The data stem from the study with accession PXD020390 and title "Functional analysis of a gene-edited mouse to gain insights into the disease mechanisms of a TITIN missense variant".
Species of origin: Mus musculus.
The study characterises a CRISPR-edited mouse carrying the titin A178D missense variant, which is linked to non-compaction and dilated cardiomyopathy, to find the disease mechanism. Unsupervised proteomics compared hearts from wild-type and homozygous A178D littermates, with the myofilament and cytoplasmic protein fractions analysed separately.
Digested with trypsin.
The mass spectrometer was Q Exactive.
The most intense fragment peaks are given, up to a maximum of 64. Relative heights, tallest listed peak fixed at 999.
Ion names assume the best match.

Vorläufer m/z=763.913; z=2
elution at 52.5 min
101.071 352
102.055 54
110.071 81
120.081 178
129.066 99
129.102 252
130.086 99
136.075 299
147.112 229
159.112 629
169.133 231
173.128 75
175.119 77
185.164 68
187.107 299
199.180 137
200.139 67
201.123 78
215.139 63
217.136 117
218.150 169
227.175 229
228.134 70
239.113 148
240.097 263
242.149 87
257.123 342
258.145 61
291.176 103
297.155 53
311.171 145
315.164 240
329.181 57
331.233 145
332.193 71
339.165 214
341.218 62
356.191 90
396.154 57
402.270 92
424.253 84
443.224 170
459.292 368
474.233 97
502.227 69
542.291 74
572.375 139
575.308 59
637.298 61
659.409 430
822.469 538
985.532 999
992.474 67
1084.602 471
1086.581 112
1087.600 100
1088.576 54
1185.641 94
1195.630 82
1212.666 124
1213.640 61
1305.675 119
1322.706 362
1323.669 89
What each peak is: 147.11 = y(1)+ +K, 218.15 = y(2)+ +A, 331.23 = y(3)+ +L, 402.27 = y(4)+ +A, 459.29 = y(5)+ +G, 572.38 = y(6)+ +I, 659.41 = y(7)+ +S, 822.47 = y(8)+ +Y, 985.53 = y(9)+ +Y, 1084.60 = y(10)+ +V, 1212.67 = y(11)+ +Q, 187.11 = b(2)+ +SV, 315.16 = b(3)+ +Q, 443.22 = b(4)+ +Q, 542.29 = b(5)+ +V, 129.10 = y(1)-H2O+, 130.09 = y(1)-NH3+, 200.14 = y(2)-H2O+, 201.12 = y(2)-NH3+, 1195.63 = y(11)-NH3+, 1322.71 = y(12)-H2O+, 297.16 = b(3)-H2O+, 159.11 = a(2)+, 129.07 = internal-GA, 228.13 = internal-VQ, 242.15 = internal-IGA, 257.12 = internal-QQ, 258.15 = internal-SIG, 329.18 = internal-SIGA, 356.19 = internal-VQQ, 101.07 = Q immonium, 136.08 = Y immonium
Call: SVQQVYYSIGALAK
Confidence: 0.99
Modifications: none
Formula: C70H111N17O21
Calculated mass: 1525.8140 Da
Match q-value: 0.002
Protein: Myosin-6 (Myh6, Q02566)
Residues: 417-430
Precursor neutral mass: 1525.811 Da
Specificity: one end was not made by the enzyme
Residues the ladder does not order: S1-V2